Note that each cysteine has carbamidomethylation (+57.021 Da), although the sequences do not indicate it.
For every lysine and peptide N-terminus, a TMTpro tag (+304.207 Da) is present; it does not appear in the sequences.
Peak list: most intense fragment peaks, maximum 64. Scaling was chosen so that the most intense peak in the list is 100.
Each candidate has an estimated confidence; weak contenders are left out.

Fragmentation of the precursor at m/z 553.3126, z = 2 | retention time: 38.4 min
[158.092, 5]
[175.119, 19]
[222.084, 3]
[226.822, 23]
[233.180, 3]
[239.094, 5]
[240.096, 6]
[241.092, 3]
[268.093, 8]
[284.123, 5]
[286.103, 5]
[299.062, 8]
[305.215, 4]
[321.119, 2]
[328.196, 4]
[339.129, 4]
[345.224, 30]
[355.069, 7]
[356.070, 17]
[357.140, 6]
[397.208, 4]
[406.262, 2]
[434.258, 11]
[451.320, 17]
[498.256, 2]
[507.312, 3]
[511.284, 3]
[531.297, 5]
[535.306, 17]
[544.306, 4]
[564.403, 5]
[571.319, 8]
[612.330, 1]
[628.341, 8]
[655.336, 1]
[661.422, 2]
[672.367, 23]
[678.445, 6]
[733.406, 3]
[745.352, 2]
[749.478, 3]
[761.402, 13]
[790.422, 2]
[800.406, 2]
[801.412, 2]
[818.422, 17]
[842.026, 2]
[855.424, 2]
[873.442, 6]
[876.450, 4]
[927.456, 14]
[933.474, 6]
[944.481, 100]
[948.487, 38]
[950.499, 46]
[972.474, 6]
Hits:
1. ETPEGLR | good
Modified residues: only the fixed ones
Calculated monoisotopic mass: 1104.6100 Da
Bond coverage: 5 of 6
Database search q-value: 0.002
Assigned peaks:
[158.092, 5] (y1-NH3)
[175.119, 19] (y1)
[222.084, 3] (?)
[226.822, 23] (?)
[233.180, 3] (?)
[239.094, 5] (?)
[240.096, 6] (?)
[241.092, 3] (?)
[268.093, 8] (?)
[284.123, 5] (PEG internal)
[286.103, 5] (?)
[299.062, 8] (?)
[305.215, 4] (tag ion)
[321.119, 2] (?)
[328.196, 4] (y3-NH3)
[339.129, 4] (?)
[345.224, 30] (y3)
[355.069, 7] (?)
[356.070, 17] (?)
[357.140, 6] (?)
[397.208, 4] (PEGL internal)
[406.262, 2] (a1)
[434.258, 11] (b1)
[451.320, 17] (?)
[498.256, 2] (?)
[507.312, 3] (a2)
[511.284, 3] (?)
[531.297, 5] (?)
[535.306, 17] (b2)
[544.306, 4] (prec-H2O++)
[564.403, 5] (?)
[571.319, 8] (y5)
[612.330, 1] (?)
[628.341, 8] (?)
[655.336, 1] (y6-NH3)
[661.422, 2] (?)
[672.367, 23] (y6)
[678.445, 6] (?)
[733.406, 3] (a4)
[745.352, 2] (?)
[749.478, 3] (?)
[761.402, 13] (b4)
[790.422, 2] (a5)
[800.406, 2] (b5-H2O)
[801.412, 2] (?)
[818.422, 17] (b5)
[842.026, 2] (?)
[855.424, 2] (?)
[873.442, 6] (?)
[876.450, 4] (?)
[927.456, 14] (?)
[933.474, 6] (?)
[944.481, 100] (?)
[948.487, 38] (?)
[950.499, 46] (?)
[972.474, 6] (?)

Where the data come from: Proteolytic enzyme: trypsin. The peptides were measured on Orbitrap Fusion Lumos.